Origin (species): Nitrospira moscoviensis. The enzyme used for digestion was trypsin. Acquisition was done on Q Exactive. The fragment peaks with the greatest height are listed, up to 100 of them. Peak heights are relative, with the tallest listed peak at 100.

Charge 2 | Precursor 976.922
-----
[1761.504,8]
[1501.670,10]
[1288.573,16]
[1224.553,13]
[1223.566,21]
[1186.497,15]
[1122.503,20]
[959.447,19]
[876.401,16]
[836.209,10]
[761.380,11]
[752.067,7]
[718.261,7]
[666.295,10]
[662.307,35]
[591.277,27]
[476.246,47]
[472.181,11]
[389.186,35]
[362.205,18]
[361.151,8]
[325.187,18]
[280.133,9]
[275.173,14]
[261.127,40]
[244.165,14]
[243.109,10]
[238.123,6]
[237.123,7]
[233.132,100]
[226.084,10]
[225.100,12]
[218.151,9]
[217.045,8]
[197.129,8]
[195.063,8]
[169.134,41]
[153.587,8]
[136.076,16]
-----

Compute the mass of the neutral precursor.
From (m/z − 1.00728) × 2 we get 1951.829 Da.

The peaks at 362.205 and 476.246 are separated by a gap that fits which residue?
Between the peaks lies a gap of 114.041, matching asparagine (N), for which the residue mass is 114.043.

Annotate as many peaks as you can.
  218.151 y2
  275.173 y3
  362.205 y4
  476.246 y5
  591.277 y6
  662.307 y7
  761.380 y8
  876.401 y9
  1186.497 y11
  261.127 b2
  389.186 b3
  666.295 b5
  959.447 y10-CH4SO
  1122.503 y11-CH4SO
  197.129 b2-CH4SO
  325.187 b3-CH4SO
  233.132 a2
  243.109 int. QN
  136.076 imm. Y

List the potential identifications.
M[+15.9949]IQNYTYM[+15.9949]DVADNSGAK, probability 99%